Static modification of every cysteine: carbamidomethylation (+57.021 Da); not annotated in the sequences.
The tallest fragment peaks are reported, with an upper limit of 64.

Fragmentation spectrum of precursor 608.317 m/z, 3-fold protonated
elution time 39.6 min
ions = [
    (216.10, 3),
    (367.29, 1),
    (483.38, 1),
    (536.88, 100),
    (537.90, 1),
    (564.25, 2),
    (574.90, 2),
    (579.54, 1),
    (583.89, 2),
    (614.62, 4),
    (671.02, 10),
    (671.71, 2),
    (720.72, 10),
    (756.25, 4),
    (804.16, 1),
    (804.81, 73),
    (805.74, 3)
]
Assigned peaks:
y9^2+ 614.62
y10^2+ 671.02
y11^2+ 720.72
y12^2+ 756.25
y13^2+ 804.81
y13^3+ 536.88
y14^3+ 574.90
b2 216.10
Proposed peptide: TNPAVIPIECHYPRR [90%]
Calculated monoisotopic mass: 1821.9308 Da
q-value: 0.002
Source protein: Zona pellucida sperm-binding protein 3 (ZP3, P79762)
Residues: 143-157
Taxon: Gallus gallus
Precursor neutral mass: 1821.929 Da

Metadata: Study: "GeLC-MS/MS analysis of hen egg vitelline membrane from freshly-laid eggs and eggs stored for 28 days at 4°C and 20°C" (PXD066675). Taxonomy: Gallus gallus. Sample conditions: strain: Lohmann Tradition laying hens; material: egg vitelline membrane; time: 28 days storage; treatment: storage at 4 °C. Peptides were produced with trypsin as the protease. The peptides were measured on LTQ Orbitrap Velos. The fragment scans are low resolution (about ±0.5 m/z).